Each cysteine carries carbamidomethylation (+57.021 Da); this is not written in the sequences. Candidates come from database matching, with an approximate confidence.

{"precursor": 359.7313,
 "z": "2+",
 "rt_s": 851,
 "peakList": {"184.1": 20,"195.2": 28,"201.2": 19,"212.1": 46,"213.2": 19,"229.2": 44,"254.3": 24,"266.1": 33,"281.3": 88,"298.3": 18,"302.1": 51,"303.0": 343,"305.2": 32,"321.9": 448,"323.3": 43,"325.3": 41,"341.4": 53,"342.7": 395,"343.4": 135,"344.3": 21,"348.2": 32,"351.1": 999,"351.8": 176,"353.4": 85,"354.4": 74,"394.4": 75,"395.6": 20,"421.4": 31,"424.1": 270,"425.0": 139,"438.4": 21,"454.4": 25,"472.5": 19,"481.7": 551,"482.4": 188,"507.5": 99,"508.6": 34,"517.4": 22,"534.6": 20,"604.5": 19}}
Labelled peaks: 281.3 is y3 +AGK[Label:13C(6)] | 394.4 is y4 +I | 507.5 is y5 +L | 254.3 is y5++ | 303.0 is y6++ +P | 212.1 is b2 +NP | 325.3 is b3 +L | 438.4 is b4 +I | 195.2 is b2-NH3 | 421.4 is b4-NH3 | 351.1 is prec-H2O++ | 395.6 is y4 13C | 508.6 is y5 13C
Possible sequences:
- NPLIAGK[Label:13C(6)] [90%]
Monoisotopic mass: 717.4481 Da; Intensity explained: 39%; Bonds covered: 4 of 6; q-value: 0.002; Protein match: Small nuclear ribonucleoprotein Sm D2 (SNRPD2, P62316); Order not shown by the fragments: A5-K7

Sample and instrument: The sample was obtained from Homo sapiens. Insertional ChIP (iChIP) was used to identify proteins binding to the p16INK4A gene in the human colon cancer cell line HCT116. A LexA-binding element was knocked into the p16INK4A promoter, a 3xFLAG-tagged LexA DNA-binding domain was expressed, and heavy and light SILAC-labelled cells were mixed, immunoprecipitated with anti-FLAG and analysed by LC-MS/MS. Recorded for this sample: strain: HCT116; material: cells; treatment: anti-FLAG immunoprecipitation (iChIP of p16INK4A locus). The peptides come from proteins digested with trypsin. Instrument: LTQ Orbitrap Velos (fragmentation by CID). The fragment scans are low resolution (about ±0.5 m/z).